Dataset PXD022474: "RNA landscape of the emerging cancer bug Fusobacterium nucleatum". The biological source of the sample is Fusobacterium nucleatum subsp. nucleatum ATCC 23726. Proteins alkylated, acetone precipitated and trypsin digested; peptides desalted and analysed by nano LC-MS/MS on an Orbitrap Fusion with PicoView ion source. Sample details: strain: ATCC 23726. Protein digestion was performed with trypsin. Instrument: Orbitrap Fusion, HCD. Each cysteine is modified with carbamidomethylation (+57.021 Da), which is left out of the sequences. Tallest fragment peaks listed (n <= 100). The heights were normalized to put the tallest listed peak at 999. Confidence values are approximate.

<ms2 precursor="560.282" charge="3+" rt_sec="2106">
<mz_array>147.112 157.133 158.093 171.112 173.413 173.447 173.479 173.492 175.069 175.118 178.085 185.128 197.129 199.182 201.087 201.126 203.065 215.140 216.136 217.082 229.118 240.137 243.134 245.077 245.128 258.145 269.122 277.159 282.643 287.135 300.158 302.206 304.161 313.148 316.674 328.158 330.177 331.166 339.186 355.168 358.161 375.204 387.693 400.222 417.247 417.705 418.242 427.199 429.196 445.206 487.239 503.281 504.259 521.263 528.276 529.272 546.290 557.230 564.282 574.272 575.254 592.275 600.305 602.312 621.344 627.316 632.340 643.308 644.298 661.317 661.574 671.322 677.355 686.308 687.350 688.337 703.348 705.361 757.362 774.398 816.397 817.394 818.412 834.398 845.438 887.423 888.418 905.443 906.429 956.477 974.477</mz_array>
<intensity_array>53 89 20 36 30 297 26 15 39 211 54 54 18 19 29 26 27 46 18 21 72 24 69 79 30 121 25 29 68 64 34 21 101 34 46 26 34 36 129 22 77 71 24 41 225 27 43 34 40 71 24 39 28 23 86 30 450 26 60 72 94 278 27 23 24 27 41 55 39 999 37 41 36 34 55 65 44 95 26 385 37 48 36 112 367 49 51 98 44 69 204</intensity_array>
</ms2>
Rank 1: DSKNFLEALDELER (prob. 99%)
Mods: none
Formula: C72H115N19O27
Calculated monoisotopic mass: 1677.8210 Da
Intensity explained: 76%
Species: Fusobacterium nucleatum
Observed mass: 1677.824 Da
Order not fixed by the main ion series: D1-S2
What each peak is: 157.133 is AL-28 internal, 158.093 is y1-17, 175.069 is a2, 175.118 is y1, 185.128 is AL internal, 201.087 is EA internal, 201.126 is LD-28 internal, 203.065 is b2, 215.140 is LE-28 internal, 216.136 is SK internal, 217.082 is DE-28 internal, 229.118 is LD internal, 243.134 is LE internal, 245.077 is DE internal, 287.135 is y2-17, 300.158 is ALD internal, 304.161 is y2, 313.148 is b3-18, 330.177 is SKN internal, 331.166 is b3, 358.161 is LDE internal, 375.204 is NFL internal, 400.222 is y3-17, 417.247 is y3, 417.705 is b7(2+), 427.199 is b4-18, 429.196 is EALD internal, 445.206 is b4, 528.276 is y4-18, 529.272 is y4-17, 546.290 is y4, 564.282 is a5, 574.272 is b5-18, 575.254 is b5-17, 592.275 is b5, 643.308 is y5-18, 644.298 is y5-17, 661.317 is y5, 687.350 is b6-18, 688.337 is b12(2+), 705.361 is b6, 757.362 is y6-17, 774.398 is y6, 816.397 is b7-18, 834.398 is b7, 845.438 is y7, 887.423 is b8-18, 888.418 is b8-17, 905.443 is b8, 956.477 is y8-18, 974.477 is y8